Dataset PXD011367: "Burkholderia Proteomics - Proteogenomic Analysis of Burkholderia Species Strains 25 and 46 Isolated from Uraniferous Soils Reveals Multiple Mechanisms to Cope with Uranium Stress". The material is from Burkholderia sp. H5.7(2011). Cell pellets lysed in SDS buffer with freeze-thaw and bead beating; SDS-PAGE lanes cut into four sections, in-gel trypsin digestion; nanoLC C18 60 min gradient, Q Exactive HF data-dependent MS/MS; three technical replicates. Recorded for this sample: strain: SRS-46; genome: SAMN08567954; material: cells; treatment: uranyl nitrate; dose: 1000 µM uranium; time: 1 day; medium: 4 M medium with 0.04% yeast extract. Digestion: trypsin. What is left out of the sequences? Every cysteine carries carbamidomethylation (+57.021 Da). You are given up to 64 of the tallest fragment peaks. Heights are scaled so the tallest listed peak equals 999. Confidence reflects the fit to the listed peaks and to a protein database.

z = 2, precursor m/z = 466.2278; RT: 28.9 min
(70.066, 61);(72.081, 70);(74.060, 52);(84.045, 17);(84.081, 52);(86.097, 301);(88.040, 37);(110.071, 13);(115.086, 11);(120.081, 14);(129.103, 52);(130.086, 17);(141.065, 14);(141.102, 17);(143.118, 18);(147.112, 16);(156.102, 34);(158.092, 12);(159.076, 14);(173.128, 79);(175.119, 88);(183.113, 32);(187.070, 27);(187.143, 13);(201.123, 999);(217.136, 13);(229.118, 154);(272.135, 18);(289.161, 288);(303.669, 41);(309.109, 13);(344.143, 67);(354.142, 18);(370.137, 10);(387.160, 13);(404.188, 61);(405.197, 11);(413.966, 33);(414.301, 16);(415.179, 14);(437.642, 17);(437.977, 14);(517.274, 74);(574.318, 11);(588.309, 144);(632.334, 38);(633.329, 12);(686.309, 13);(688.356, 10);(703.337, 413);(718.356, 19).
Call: DIDALDNR [secure, 99%]
Modifications: none
Chemical formula: C37H62N12O16
Precursor error: +0.4 ppm
Bonds covered: 6 of 7
Neutral mass: 930.441 Da
Residues whose order the peaks leave open: D1-I2
Peak labels: 86.10 imm L/I | 88.04 a1 | 158.09 y1-NH3 | 159.08 internal DA-CO | 175.12 y1 | 187.07 internal DA | 201.12 a2 | 229.12 b2 | 272.14 y2-NH3 | 289.16 y2 | 344.14 b3 | 387.16 y3-NH3 | 404.19 y3 | 415.18 b4 | 517.27 y4 | 588.31 y5 | 686.31 y6-NH3 | 703.34 y6